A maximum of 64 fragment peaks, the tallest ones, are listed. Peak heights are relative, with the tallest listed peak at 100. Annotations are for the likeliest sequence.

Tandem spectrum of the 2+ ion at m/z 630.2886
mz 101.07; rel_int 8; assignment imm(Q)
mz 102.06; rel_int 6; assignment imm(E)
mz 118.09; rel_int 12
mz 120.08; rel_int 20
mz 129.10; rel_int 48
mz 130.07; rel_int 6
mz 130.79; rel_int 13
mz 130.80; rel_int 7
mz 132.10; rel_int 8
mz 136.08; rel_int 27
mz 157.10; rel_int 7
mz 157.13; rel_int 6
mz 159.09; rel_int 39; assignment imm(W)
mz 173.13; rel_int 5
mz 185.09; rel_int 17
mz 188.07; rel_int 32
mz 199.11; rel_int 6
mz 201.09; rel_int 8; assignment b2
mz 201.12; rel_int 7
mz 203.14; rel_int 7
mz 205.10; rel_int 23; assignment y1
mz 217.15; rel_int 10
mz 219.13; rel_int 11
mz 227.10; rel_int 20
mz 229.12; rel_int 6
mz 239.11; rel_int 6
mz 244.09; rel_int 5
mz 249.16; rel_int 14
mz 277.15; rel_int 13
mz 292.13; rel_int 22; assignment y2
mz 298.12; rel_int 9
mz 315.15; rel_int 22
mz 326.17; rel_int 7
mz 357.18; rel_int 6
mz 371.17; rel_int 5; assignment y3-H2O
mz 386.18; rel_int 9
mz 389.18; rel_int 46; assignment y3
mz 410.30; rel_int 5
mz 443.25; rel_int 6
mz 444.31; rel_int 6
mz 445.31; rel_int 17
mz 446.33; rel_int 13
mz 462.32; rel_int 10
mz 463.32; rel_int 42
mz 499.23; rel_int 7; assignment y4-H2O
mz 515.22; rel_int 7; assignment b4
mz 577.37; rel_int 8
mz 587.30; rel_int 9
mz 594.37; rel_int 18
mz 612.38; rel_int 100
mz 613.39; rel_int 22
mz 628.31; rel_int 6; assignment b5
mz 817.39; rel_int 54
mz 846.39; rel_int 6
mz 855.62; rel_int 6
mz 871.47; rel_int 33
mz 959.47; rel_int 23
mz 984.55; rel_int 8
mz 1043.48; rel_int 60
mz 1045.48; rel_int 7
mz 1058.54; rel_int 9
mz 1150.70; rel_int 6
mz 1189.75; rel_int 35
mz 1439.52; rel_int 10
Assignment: AEWQLDQPSW
Match probability: 99%
Other possibilities: n/a
Modified residues: none; Elemental formula: C58H78N14O18; From protein: Adaptin ear-binding coat-associated protein 2 (NECAP2, Q9NVZ3); Location: 33-42; Organism: Homo sapiens; Measured neutral mass: 1258.563 Da; Order taken from the database: A1-E2, W3-Q4, D6-Q7

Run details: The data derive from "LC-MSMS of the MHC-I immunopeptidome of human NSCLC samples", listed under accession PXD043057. Sample: Homo sapiens. Sample details: material: lung tumor tissue; clinical group: non-small cell lung carcinoma; extract: MHC class I immunoprecipitation (W6/32), eluted peptides. Protease digestion: not performed. Measurements were performed with orbitrap as the instrument.